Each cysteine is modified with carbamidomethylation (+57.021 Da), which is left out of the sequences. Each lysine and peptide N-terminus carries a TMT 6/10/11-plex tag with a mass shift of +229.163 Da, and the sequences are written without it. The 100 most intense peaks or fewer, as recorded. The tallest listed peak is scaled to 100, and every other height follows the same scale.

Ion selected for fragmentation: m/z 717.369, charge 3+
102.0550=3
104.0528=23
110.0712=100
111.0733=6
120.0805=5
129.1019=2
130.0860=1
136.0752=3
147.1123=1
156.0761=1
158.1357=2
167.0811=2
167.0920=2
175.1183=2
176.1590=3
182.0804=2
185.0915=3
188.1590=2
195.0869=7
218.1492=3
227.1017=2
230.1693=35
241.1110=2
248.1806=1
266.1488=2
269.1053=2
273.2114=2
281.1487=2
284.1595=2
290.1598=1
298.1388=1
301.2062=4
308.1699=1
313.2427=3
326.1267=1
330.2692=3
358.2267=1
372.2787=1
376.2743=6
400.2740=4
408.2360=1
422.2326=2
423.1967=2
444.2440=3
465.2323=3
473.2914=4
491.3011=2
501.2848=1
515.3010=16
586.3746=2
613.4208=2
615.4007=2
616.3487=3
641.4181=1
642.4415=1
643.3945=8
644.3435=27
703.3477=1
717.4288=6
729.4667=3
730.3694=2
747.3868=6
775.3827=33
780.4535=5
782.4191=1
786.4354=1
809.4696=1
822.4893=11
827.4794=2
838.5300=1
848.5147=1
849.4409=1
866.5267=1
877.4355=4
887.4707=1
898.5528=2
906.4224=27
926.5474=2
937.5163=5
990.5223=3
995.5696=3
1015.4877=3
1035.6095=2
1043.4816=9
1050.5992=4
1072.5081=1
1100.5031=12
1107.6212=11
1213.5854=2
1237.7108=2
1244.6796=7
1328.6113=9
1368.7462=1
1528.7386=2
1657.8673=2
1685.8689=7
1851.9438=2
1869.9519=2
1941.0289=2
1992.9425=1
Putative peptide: AVDEMMHGLDKPSVY (0.99)
Chemical formula: C89[13C]8H154N20[15N]2O28S2 | Matched intensity: 80% | Cleavages seen: 13 of 14 | Observed mass: 2149.085 Da | Specificity: one end was not made by the enzyme | Order not shown by the fragments: P12-S13
Assigned peaks:
* 182.0804 = y1 +Y
* 281.1487 = y2 +V
* 465.2323 = y4 +PS
* 822.4893 = y5 +K
* 937.5163 = y6 +D
* 1050.5992 = y7 +L
* 1107.6212 = y8 +G
* 1244.6796 = y9 +H
* 301.2062 = b1 +A
* 400.2740 = b2 +V
* 515.3010 = b3 +D
* 644.3435 = b4 +E
* 775.3827 = b5 +M
* 906.4224 = b6 +M
* 1043.4816 = b7 +H
* 1100.5031 = b8 +G
* 1213.5854 = b9 +L
* 1328.6113 = b10 +D
* 1685.8689 = b11 +K
* 1869.9519 = b13 +PS
* 1851.9438 = b13-18
* 273.2114 = a1
* 372.2787 = a2
* 616.3487 = a4
* 747.3868 = a5
* 1015.4877 = a7
* 1072.5081 = a8
* 1657.8673 = a11
* 167.0811 = internal PS-18
* 167.0920 = internal HG-28
* 185.0915 = internal PS
* 195.0869 = internal HG
* 241.1110 = internal MH-28
* 266.1488 = internal PSV-18
* 269.1053 = internal MH
* 284.1595 = internal PSV
* 308.1699 = internal HGL
* 326.1267 = internal MHG
* 423.1967 = internal HGLD
* 473.2914 = internal DK
* 586.3746 = internal LDK
* 641.4181 = internal KPSV
* 643.3945 = internal GLDK
* 102.0550 = imm(E)
* 104.0528 = imm(M)
* 110.0712 = imm(H)
* 136.0752 = imm(Y)
* 230.1693 = tag ion
* 111.0733 = imm(H) 13C

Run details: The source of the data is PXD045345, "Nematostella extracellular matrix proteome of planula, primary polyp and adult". The biological source of the sample is Nematostella vectensis. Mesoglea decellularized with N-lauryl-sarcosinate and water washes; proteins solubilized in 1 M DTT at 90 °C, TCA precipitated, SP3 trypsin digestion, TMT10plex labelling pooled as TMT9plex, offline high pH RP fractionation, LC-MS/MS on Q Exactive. Experimental condition: material: decellularized mesoglea (extracellular matrix). The digestion used trypsin. Measurements were performed with Q Exactive as the instrument.